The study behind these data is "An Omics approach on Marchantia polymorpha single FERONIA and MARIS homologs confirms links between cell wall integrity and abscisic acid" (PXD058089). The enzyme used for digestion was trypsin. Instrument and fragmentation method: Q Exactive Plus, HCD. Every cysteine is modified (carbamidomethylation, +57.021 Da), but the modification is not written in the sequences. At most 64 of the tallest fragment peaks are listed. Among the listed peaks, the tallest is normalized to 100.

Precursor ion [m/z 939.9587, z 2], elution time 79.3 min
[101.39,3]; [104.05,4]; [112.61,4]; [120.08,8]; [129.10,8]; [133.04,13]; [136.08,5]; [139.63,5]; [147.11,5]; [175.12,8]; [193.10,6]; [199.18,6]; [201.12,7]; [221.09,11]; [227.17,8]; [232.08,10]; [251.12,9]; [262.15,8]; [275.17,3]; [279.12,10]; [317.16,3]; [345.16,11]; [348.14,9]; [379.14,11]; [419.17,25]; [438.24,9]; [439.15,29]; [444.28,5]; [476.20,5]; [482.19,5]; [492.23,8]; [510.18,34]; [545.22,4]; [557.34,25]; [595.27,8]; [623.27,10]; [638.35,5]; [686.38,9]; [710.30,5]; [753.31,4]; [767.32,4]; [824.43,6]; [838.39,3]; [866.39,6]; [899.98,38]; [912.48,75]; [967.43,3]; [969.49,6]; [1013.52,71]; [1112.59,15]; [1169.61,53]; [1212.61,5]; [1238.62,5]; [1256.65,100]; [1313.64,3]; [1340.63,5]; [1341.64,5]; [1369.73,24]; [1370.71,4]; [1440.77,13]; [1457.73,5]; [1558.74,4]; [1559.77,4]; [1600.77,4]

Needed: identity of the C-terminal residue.
Arginine, i.e. R.

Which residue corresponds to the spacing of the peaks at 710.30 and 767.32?
Gap of 57.02 observed, consistent with residue mass 57.02 for glycine (G).

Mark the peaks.
175.12 y1; 262.15 y2; 557.34 y5; 686.38 y6; 912.48 y8; 1013.52 y9; 1112.59 y10; 1169.61 y11; 1256.65 y12; 1369.73 y13; 1440.77 y14; 279.12 b2; 439.15 b3; 510.18 b4; 623.27 b5; 710.30 b6; 767.32 b7; 866.39 b8; 967.43 b9; 251.12 a2; 482.19 a4; 595.27 a5; 838.39 a8; 201.12 internal-IS; 232.08 internal-CA; 345.16 internal-CAI; 379.14 internal-FCA; 492.23 internal-FCAI; 104.05 imm(M); 120.08 imm(F); 133.04 imm(C(cam))

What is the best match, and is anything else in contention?
MFCAISGVTPEEPVVSR
Estimated confidence: 0.99
Close rivals: none close

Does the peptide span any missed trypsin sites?
Zero.